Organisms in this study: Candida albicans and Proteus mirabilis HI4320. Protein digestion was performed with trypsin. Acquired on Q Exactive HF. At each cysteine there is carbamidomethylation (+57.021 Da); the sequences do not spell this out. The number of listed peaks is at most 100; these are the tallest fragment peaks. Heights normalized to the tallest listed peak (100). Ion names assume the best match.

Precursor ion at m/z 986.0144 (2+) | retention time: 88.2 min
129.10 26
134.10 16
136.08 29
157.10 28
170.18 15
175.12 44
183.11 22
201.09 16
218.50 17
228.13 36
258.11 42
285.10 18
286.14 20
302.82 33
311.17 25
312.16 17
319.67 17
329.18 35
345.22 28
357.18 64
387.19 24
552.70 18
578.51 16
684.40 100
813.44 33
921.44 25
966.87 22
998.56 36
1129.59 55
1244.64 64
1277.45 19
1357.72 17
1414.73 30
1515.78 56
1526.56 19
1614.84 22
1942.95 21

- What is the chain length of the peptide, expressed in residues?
  Residues: 19.

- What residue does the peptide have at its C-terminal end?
  R = arginine.

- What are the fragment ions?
  175.12 → y1 +R
345.22 → y3 +VA
684.40 → y6 +PLE
813.44 → y7 +E
998.56 → y9 +GK
1129.59 → y10 +M
1244.64 → y11 +D
1357.72 → y12 +L
1414.73 → y13 +G
1515.78 → y14 +T
1614.84 → y15 +V
157.10 → b2 +VG
228.13 → b3 +A
357.18 → b4 +E
129.10 → a2
329.18 → a4
201.09 → int. AE
258.11 → int. GAE
286.14 → int. GLD
387.19 → int. EVTG

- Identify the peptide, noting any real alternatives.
  VGAEVTGLDMGKEPLEVAR - confident